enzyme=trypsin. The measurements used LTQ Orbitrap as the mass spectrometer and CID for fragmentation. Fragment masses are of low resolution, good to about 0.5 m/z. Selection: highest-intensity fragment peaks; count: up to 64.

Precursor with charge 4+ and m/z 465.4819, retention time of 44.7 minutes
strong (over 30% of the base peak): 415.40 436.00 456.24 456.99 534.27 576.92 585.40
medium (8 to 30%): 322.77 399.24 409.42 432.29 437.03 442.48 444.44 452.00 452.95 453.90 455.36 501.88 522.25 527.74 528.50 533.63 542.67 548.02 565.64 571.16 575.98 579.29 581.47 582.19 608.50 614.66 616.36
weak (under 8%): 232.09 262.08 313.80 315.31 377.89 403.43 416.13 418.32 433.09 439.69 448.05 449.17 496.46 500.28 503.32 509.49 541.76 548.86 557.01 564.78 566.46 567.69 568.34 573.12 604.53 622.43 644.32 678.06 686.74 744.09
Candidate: MKLNEIKDNEGSTHSR, probability 0.99
PTMs: none
Chemical formula: C75H127N25O28S
Explained intensity: 35%
Bond coverage: 11 of 15
Measured neutral mass: 1857.898 Da
Ion assignments: a2 = 232.09, y2 = 262.08, y6 2+ = 322.77, y3 = 399.24, y11 3+ = 415.40, y8 2+ = 444.44, y4 = 500.28, y9 2+ = 501.88, y14 3+ = 534.27, y10 2+ = 565.64, y15 3+ = 576.92, b10 2+ = 608.50, b5 = 616.36, y11 2+ = 622.43, y6 = 644.32, y13 2+ = 744.09